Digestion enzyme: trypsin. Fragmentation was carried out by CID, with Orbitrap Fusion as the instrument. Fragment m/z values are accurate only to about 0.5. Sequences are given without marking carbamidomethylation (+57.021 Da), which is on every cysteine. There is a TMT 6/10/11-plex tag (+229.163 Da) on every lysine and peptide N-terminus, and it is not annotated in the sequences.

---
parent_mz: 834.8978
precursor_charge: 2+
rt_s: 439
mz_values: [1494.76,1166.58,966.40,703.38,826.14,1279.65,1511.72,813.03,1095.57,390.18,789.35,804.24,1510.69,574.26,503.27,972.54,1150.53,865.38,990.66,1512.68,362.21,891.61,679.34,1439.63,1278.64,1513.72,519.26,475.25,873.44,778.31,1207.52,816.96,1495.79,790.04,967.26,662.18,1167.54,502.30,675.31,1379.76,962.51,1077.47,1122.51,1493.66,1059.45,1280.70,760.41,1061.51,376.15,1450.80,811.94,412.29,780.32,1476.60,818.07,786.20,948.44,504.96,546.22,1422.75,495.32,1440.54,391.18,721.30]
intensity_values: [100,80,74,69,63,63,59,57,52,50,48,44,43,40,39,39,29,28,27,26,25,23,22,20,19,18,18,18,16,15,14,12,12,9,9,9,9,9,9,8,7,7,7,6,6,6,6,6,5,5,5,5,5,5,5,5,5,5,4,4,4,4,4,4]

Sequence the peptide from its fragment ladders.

Precursor (2+) at m/z 834.8978: neutral mass 1667.781 Da.

Stepping through the y ions from the C-terminus, beginning from water plus a proton (19.018):
y 391.18: +372.16 = a mass that would fit W + W
y 519.26: +128.08 = a gap consistent with Q, or A + G
y 679.34: +160.08 = C(+57.02)
y 778.31: +98.97 = V
y 865.38: +87.07 = S
y 966.40: +101.02 = T
y 1095.57: +129.17 = E
y 1166.58: +71.01 = A
y 1279.65: +113.07 = L/I
From the last y ion to the whole peptide (MH+): 389.14 = C(+57.02) with the terminal +229.16

b ladder (N-terminus first), start = proton (1.007):
b1 390.18: +389.17 = C(+57.02) with the terminal +229.16
b2 503.27: +113.09 = L/I
b3 574.26: +70.99 = A
b4 703.38: +129.12 = E
b6 891.61: +188.23 = a gap consistent with G + M, or S + T
b7 990.66: +99.05 = V
b8 1150.53: +159.87 = C(+57.02)
b9 1207.52: +56.99 = G
b10 1278.64: +71.12 = A
b11 1379.76: +101.12 = T
b12 1494.76: +115.00 = D
Subtracting water and the last b ion from MH+: 156.02 = R

CLAETSVCGATDR is the matched peptide, and its calculated mass is 1667.781 Da. These steps cannot tell L from I.

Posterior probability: 99%
Marked peaks: 391.18 (y3), 519.26 (y5), 679.34 (y6), 778.31 (y7), 865.38 (y8), 966.40 (y9), 1095.57 (y10), 1166.58 (y11), 1279.65 (y12), 390.18 (b1), 503.27 (b2), 574.26 (b3), 703.38 (b4), 891.61 (b6), 990.66 (b7), 1150.53 (b8), 1207.52 (b9), 1278.64 (b10), 1379.76 (b11), 1494.76 (b12), 502.30 (y5-NH3), 760.41 (y7-H2O), 948.44 (y9-H2O), 1077.47 (y10-H2O), 873.44 (b6-H2O), 972.54 (b7-H2O), 1476.60 (b12-H2O), 362.21 (a1), 475.25 (a2), 546.22 (a3), 675.31 (a4), 962.51 (a7), 1122.51 (a8), 826.14 (precursor-H2O++), 967.26 (y9 isotope), 1167.54 (y11 isotope), 1280.70 (y12 isotope), 1495.79 (b12 isotope)